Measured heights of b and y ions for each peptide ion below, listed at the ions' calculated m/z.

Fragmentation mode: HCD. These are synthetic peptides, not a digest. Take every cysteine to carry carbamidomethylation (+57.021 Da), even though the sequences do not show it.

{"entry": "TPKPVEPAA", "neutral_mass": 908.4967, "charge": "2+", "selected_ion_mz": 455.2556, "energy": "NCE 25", "ms2": [
  {"mz": 161.092, "intensity": 3.0, "annotation": "y2"},
  {"mz": 199.108, "intensity": 3.0, "annotation": "b2"},
  {"mz": 258.145, "intensity": 59.0, "annotation": "y3"},
  {"mz": 326.687, "intensity": 9.0, "annotation": "b6 2+"},
  {"mz": 327.203, "intensity": 5.0, "annotation": "b3"},
  {"mz": 375.213, "intensity": 86.0, "annotation": "b7 2+"},
  {"mz": 387.187, "intensity": 1.0, "annotation": "y4"},
  {"mz": 404.732, "intensity": 7.0, "annotation": "y8 2+"},
  {"mz": 410.732, "intensity": 41.0, "annotation": "b8 2+"},
  {"mz": 523.324, "intensity": 7.0, "annotation": "b5"},
  {"mz": 583.309, "intensity": 2.0, "annotation": "y6"},
  {"mz": 652.366, "intensity": 100.0, "annotation": "b6"},
  {"mz": 711.404, "intensity": 3.0, "annotation": "y7"},
  {"mz": 820.456, "intensity": 8.0, "annotation": "b8"}
]}

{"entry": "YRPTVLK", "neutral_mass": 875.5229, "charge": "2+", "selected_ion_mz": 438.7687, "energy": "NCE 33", "ms2": [
  {"mz": 147.113, "intensity": 57.0, "annotation": "y1"},
  {"mz": 259.640, "intensity": 3.0, "annotation": "b4 2+"},
  {"mz": 260.197, "intensity": 22.0, "annotation": "y2"},
  {"mz": 309.174, "intensity": 2.0, "annotation": "b5 2+"},
  {"mz": 320.172, "intensity": 19.0, "annotation": "b2"},
  {"mz": 359.265, "intensity": 1.0, "annotation": "y3"},
  {"mz": 460.313, "intensity": 2.0, "annotation": "y4"},
  {"mz": 518.272, "intensity": 34.0, "annotation": "b4"},
  {"mz": 557.366, "intensity": 7.0, "annotation": "y5"},
  {"mz": 617.341, "intensity": 100.0, "annotation": "b5"},
  {"mz": 730.425, "intensity": 41.0, "annotation": "b6"}
]}

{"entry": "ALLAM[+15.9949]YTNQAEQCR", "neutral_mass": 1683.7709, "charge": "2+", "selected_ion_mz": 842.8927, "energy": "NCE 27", "ms2": [
  {"mz": 175.119, "intensity": 18.0, "annotation": "y1"},
  {"mz": 185.128, "intensity": 33.0, "annotation": "b2"},
  {"mz": 298.213, "intensity": 51.0, "annotation": "b3"},
  {"mz": 335.150, "intensity": 23.0, "annotation": "y2"},
  {"mz": 369.250, "intensity": 36.0, "annotation": "b4"},
  {"mz": 463.208, "intensity": 22.0, "annotation": "y3"},
  {"mz": 516.285, "intensity": 21.0, "annotation": "b5"},
  {"mz": 592.251, "intensity": 30.0, "annotation": "y4"},
  {"mz": 663.288, "intensity": 36.0, "annotation": "y5"},
  {"mz": 694.290, "intensity": 22.0, "annotation": "y11 2+"},
  {"mz": 750.832, "intensity": 23.0, "annotation": "y12 2+"},
  {"mz": 905.389, "intensity": 37.0, "annotation": "y7"},
  {"mz": 1006.437, "intensity": 71.0, "annotation": "y8"},
  {"mz": 1169.500, "intensity": 100.0, "annotation": "y9"},
  {"mz": 1316.536, "intensity": 52.0, "annotation": "y10"},
  {"mz": 1387.573, "intensity": 53.0, "annotation": "y11"}
]}

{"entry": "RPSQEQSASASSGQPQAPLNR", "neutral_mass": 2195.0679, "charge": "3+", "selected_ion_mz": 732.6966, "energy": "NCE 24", "ms2": [
  {"mz": 175.119, "intensity": 2.0, "annotation": "y1"},
  {"mz": 254.161, "intensity": 3.0, "annotation": "b2"},
  {"mz": 398.227, "intensity": 65.0, "annotation": "y7 2+"},
  {"mz": 407.196, "intensity": 1.0, "annotation": "b7 2+"},
  {"mz": 442.715, "intensity": 3.0, "annotation": "b8 2+"},
  {"mz": 462.257, "intensity": 2.0, "annotation": "y8 2+"},
  {"mz": 486.231, "intensity": 7.0, "annotation": "b9 2+"},
  {"mz": 499.299, "intensity": 33.0, "annotation": "y4"},
  {"mz": 521.749, "intensity": 7.0, "annotation": "b10 2+"},
  {"mz": 565.265, "intensity": 11.0, "annotation": "b11 2+"},
  {"mz": 570.336, "intensity": 13.0, "annotation": "y5"},
  {"mz": 577.799, "intensity": 2.0, "annotation": "y11 2+"},
  {"mz": 608.781, "intensity": 2.0, "annotation": "b12 2+"},
  {"mz": 637.292, "intensity": 4.0, "annotation": "b13 2+"},
  {"mz": 698.394, "intensity": 4.0, "annotation": "y6"},
  {"mz": 701.321, "intensity": 26.0, "annotation": "b14 2+"},
  {"mz": 726.353, "intensity": 5.0, "annotation": "b6"},
  {"mz": 749.848, "intensity": 2.0, "annotation": "b15 2+"},
  {"mz": 795.447, "intensity": 100.0, "annotation": "y7"},
  {"mz": 813.385, "intensity": 3.0, "annotation": "b7"},
  {"mz": 813.877, "intensity": 5.0, "annotation": "b16 2+"},
  {"mz": 849.396, "intensity": 12.0, "annotation": "b17 2+"},
  {"mz": 884.422, "intensity": 8.0, "annotation": "b8"},
  {"mz": 923.506, "intensity": 7.0, "annotation": "y8"},
  {"mz": 971.454, "intensity": 6.0, "annotation": "b9"},
  {"mz": 980.527, "intensity": 10.0, "annotation": "y9"},
  {"mz": 1011.485, "intensity": 1.0, "annotation": "b20 2+"},
  {"mz": 1042.491, "intensity": 14.0, "annotation": "b10"},
  {"mz": 1067.559, "intensity": 7.0, "annotation": "y10"},
  {"mz": 1129.523, "intensity": 9.0, "annotation": "b11"},
  {"mz": 1154.591, "intensity": 5.0, "annotation": "y11"},
  {"mz": 1216.555, "intensity": 6.0, "annotation": "b12"},
  {"mz": 1225.628, "intensity": 2.0, "annotation": "y12"},
  {"mz": 1273.577, "intensity": 4.0, "annotation": "b13"},
  {"mz": 1312.660, "intensity": 2.0, "annotation": "y13"},
  {"mz": 1401.635, "intensity": 26.0, "annotation": "b14"}
]}

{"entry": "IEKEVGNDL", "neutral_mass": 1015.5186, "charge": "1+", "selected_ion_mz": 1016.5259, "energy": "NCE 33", "ms2": [
  {"mz": 243.134, "intensity": 18.0, "annotation": "b2"},
  {"mz": 247.129, "intensity": 4.0, "annotation": "y2"},
  {"mz": 371.229, "intensity": 19.0, "annotation": "b3"},
  {"mz": 418.193, "intensity": 4.0, "annotation": "y4"},
  {"mz": 500.271, "intensity": 100.0, "annotation": "b4"},
  {"mz": 517.262, "intensity": 14.0, "annotation": "y5"},
  {"mz": 599.340, "intensity": 37.0, "annotation": "b5"},
  {"mz": 656.361, "intensity": 7.0, "annotation": "b6"},
  {"mz": 770.404, "intensity": 7.0, "annotation": "b7"},
  {"mz": 774.399, "intensity": 26.0, "annotation": "y7"},
  {"mz": 885.431, "intensity": 18.0, "annotation": "b8"}
]}

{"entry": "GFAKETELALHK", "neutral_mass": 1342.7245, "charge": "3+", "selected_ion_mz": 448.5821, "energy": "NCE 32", "ms2": [
  {"mz": 147.113, "intensity": 21.0, "annotation": "y1"},
  {"mz": 199.132, "intensity": 2.0, "annotation": "y3 2+"},
  {"mz": 205.097, "intensity": 38.0, "annotation": "b2"},
  {"mz": 234.650, "intensity": 9.0, "annotation": "y4 2+"},
  {"mz": 276.134, "intensity": 7.0, "annotation": "b3"},
  {"mz": 284.172, "intensity": 100.0, "annotation": "y2"},
  {"mz": 291.192, "intensity": 15.0, "annotation": "y5 2+"},
  {"mz": 317.663, "intensity": 1.0, "annotation": "b6 2+"},
  {"mz": 382.185, "intensity": 1.0, "annotation": "b7 2+"},
  {"mz": 397.256, "intensity": 46.0, "annotation": "y3"},
  {"mz": 404.229, "intensity": 6.0, "annotation": "b4"},
  {"mz": 406.237, "intensity": 2.0, "annotation": "y7 2+"},
  {"mz": 468.293, "intensity": 99.0, "annotation": "y4"},
  {"mz": 470.759, "intensity": 3.0, "annotation": "y8 2+"},
  {"mz": 533.272, "intensity": 14.0, "annotation": "b5"},
  {"mz": 534.806, "intensity": 18.0, "annotation": "y9 2+"},
  {"mz": 570.325, "intensity": 33.0, "annotation": "y10 2+"},
  {"mz": 581.377, "intensity": 49.0, "annotation": "y5"},
  {"mz": 634.320, "intensity": 21.0, "annotation": "b6"},
  {"mz": 710.420, "intensity": 9.0, "annotation": "y6"},
  {"mz": 763.362, "intensity": 30.0, "annotation": "b7"},
  {"mz": 811.467, "intensity": 15.0, "annotation": "y7"},
  {"mz": 876.446, "intensity": 3.0, "annotation": "b8"},
  {"mz": 940.510, "intensity": 24.0, "annotation": "y8"},
  {"mz": 947.483, "intensity": 1.0, "annotation": "b9"}
]}

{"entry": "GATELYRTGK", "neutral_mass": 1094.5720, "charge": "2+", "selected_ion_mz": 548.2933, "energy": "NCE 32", "ms2": [
  {"mz": 129.066, "intensity": 12.0, "annotation": "b2"},
  {"mz": 147.113, "intensity": 8.0, "annotation": "y1"},
  {"mz": 204.134, "intensity": 7.0, "annotation": "y2"},
  {"mz": 230.114, "intensity": 24.0, "annotation": "b3"},
  {"mz": 305.182, "intensity": 10.0, "annotation": "y3"},
  {"mz": 359.156, "intensity": 13.0, "annotation": "b4"},
  {"mz": 369.219, "intensity": 9.0, "annotation": "y6 2+"},
  {"mz": 433.740, "intensity": 16.0, "annotation": "y7 2+"},
  {"mz": 461.283, "intensity": 24.0, "annotation": "y4"},
  {"mz": 472.240, "intensity": 3.0, "annotation": "b5"},
  {"mz": 484.264, "intensity": 69.0, "annotation": "y8 2+"},
  {"mz": 519.783, "intensity": 12.0, "annotation": "y9 2+"},
  {"mz": 624.346, "intensity": 96.0, "annotation": "y5"},
  {"mz": 737.430, "intensity": 100.0, "annotation": "y6"},
  {"mz": 791.405, "intensity": 7.0, "annotation": "b7"},
  {"mz": 866.473, "intensity": 60.0, "annotation": "y7"},
  {"mz": 892.452, "intensity": 4.0, "annotation": "b8"},
  {"mz": 949.474, "intensity": 9.0, "annotation": "b9"},
  {"mz": 967.521, "intensity": 34.0, "annotation": "y8"}
]}

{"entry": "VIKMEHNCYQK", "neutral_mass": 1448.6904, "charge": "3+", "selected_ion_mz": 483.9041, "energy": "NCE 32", "ms2": [
  {"mz": 147.113, "intensity": 17.0, "annotation": "y1"},
  {"mz": 213.160, "intensity": 13.0, "annotation": "b2"},
  {"mz": 275.171, "intensity": 6.0, "annotation": "y2"},
  {"mz": 369.702, "intensity": 2.0, "annotation": "b6 2+"},
  {"mz": 425.187, "intensity": 11.0, "annotation": "y6 2+"},
  {"mz": 426.723, "intensity": 2.0, "annotation": "b7 2+"},
  {"mz": 438.235, "intensity": 6.0, "annotation": "y3"},
  {"mz": 472.295, "intensity": 1.0, "annotation": "b4"},
  {"mz": 489.709, "intensity": 4.0, "annotation": "y7 2+"},
  {"mz": 506.739, "intensity": 4.0, "annotation": "b8 2+"},
  {"mz": 555.229, "intensity": 28.0, "annotation": "y8 2+"},
  {"mz": 588.270, "intensity": 2.0, "annotation": "b9 2+"},
  {"mz": 598.265, "intensity": 9.0, "annotation": "y4"},
  {"mz": 619.276, "intensity": 100.0, "annotation": "y9 2+"},
  {"mz": 675.818, "intensity": 33.0, "annotation": "y10 2+"},
  {"mz": 712.308, "intensity": 18.0, "annotation": "y5"},
  {"mz": 738.397, "intensity": 2.0, "annotation": "b6"},
  {"mz": 849.367, "intensity": 15.0, "annotation": "y6"},
  {"mz": 978.410, "intensity": 12.0, "annotation": "y7"},
  {"mz": 1109.450, "intensity": 18.0, "annotation": "y8"}
]}

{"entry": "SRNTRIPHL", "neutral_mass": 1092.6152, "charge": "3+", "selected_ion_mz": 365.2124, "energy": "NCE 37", "ms2": [
  {"mz": 132.102, "intensity": 11.0, "annotation": "y1"},
  {"mz": 244.140, "intensity": 7.0, "annotation": "b2"},
  {"mz": 269.161, "intensity": 9.0, "annotation": "y2"},
  {"mz": 308.170, "intensity": 100.0, "annotation": "b5 2+"},
  {"mz": 358.183, "intensity": 7.0, "annotation": "b3"},
  {"mz": 364.712, "intensity": 6.0, "annotation": "b6 2+"},
  {"mz": 366.214, "intensity": 3.0, "annotation": "y3"},
  {"mz": 413.238, "intensity": 11.0, "annotation": "b7 2+"},
  {"mz": 459.231, "intensity": 10.0, "annotation": "b4"},
  {"mz": 615.332, "intensity": 3.0, "annotation": "b5"},
  {"mz": 825.469, "intensity": 5.0, "annotation": "b7"}
]}

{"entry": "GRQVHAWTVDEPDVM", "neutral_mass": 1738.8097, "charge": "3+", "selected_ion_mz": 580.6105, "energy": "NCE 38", "ms2": [
  {"mz": 150.058, "intensity": 89.0, "annotation": "y1"},
  {"mz": 249.127, "intensity": 20.0, "annotation": "y2"},
  {"mz": 289.662, "intensity": 16.0, "annotation": "b5 2+"},
  {"mz": 325.180, "intensity": 27.0, "annotation": "b6 2+"},
  {"mz": 342.188, "intensity": 13.0, "annotation": "b3"},
  {"mz": 418.220, "intensity": 47.0, "annotation": "b7 2+"},
  {"mz": 441.257, "intensity": 24.0, "annotation": "b4"},
  {"mz": 468.744, "intensity": 49.0, "annotation": "b8 2+"},
  {"mz": 518.278, "intensity": 17.0, "annotation": "b9 2+"},
  {"mz": 575.791, "intensity": 100.0, "annotation": "b10 2+"},
  {"mz": 578.316, "intensity": 37.0, "annotation": "b5"},
  {"mz": 640.313, "intensity": 35.0, "annotation": "b11 2+"},
  {"mz": 649.353, "intensity": 54.0, "annotation": "b6"},
  {"mz": 746.352, "intensity": 9.0, "annotation": "b13 2+"},
  {"mz": 835.432, "intensity": 25.0, "annotation": "b7"},
  {"mz": 936.480, "intensity": 7.0, "annotation": "b8"},
  {"mz": 1035.548, "intensity": 10.0, "annotation": "b9"},
  {"mz": 1150.575, "intensity": 19.0, "annotation": "b10"},
  {"mz": 1279.618, "intensity": 7.0, "annotation": "b11"}
]}

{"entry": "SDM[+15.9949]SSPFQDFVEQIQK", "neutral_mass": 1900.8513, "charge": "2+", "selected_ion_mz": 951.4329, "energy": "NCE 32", "ms2": [
  {"mz": 147.113, "intensity": 8.0, "annotation": "y1"},
  {"mz": 203.066, "intensity": 5.0, "annotation": "b2"},
  {"mz": 275.171, "intensity": 20.0, "annotation": "y2"},
  {"mz": 350.102, "intensity": 36.0, "annotation": "b3"},
  {"mz": 388.255, "intensity": 17.0, "annotation": "y3"},
  {"mz": 437.134, "intensity": 8.0, "annotation": "b4"},
  {"mz": 516.314, "intensity": 22.0, "annotation": "y4"},
  {"mz": 524.166, "intensity": 8.0, "annotation": "b5"},
  {"mz": 641.327, "intensity": 1.0, "annotation": "y10 2+"},
  {"mz": 645.357, "intensity": 37.0, "annotation": "y5"},
  {"mz": 689.854, "intensity": 14.0, "annotation": "y11 2+"},
  {"mz": 733.370, "intensity": 3.0, "annotation": "y12 2+"},
  {"mz": 744.425, "intensity": 18.0, "annotation": "y6"},
  {"mz": 768.287, "intensity": 2.0, "annotation": "b7"},
  {"mz": 891.493, "intensity": 21.0, "annotation": "y7"},
  {"mz": 896.345, "intensity": 2.0, "annotation": "b8"},
  {"mz": 1006.520, "intensity": 30.0, "annotation": "y8"},
  {"mz": 1134.579, "intensity": 20.0, "annotation": "y9"},
  {"mz": 1281.647, "intensity": 14.0, "annotation": "y10"},
  {"mz": 1378.700, "intensity": 100.0, "annotation": "y11"},
  {"mz": 1465.732, "intensity": 12.0, "annotation": "y12"},
  {"mz": 1552.764, "intensity": 10.0, "annotation": "y13"}
]}